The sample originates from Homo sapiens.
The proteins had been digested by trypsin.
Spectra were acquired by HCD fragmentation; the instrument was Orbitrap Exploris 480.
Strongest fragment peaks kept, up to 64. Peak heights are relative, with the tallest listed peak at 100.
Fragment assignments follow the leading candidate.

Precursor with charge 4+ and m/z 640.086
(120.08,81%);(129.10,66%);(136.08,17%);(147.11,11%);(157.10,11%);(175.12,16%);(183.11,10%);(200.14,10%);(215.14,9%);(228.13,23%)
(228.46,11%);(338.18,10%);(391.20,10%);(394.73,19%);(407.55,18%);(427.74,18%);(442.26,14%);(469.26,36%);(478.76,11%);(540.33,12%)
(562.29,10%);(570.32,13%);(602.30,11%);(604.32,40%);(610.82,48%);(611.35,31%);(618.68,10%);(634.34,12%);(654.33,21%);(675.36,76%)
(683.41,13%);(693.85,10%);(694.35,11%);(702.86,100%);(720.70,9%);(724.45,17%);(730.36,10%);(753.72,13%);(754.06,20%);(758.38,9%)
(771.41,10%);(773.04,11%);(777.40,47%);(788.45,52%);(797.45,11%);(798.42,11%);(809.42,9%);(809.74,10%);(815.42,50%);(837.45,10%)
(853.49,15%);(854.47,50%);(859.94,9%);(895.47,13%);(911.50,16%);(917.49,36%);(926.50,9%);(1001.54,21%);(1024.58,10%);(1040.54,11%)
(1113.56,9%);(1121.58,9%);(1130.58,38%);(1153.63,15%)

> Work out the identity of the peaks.
175.12 -> y1+; 469.26 -> y8++; 562.29 -> y10++; 610.82 -> y11++; 407.55 -> y11+++; 654.33 -> y12++; 702.86 -> y13++; 720.70 -> y19+++; 753.72 -> y20+++; 777.40 -> y21+++; 815.42 -> y22+++; 228.13 -> b2+; 911.50 -> b8+; 1024.58 -> b9+; 1153.63 -> b10+; 602.30 -> y11-NH3++; 693.85 -> y13-H2O++; 694.35 -> y13-NH3++; 758.38 -> y14-H2O++; 200.14 -> a2+; 754.06 -> y20+++ isotope

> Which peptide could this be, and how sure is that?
{"INAVERDLLEPSPADQLGNGHRR": 0.99}
Apparently also in the isolation window: KALEQLNGFELAGRPM(+15.99)K/3 at m/z 640.01, with 147.11 -> y1+; 391.20 -> y3+; 570.32 -> b5+; 604.32 -> y5+; 675.36 -> y6+; 683.41 -> b6+; 788.45 -> y7+; 797.45 -> b7+; 854.47 -> b8+; 917.49 -> y8+; 1001.54 -> b9+; 1130.58 -> b10+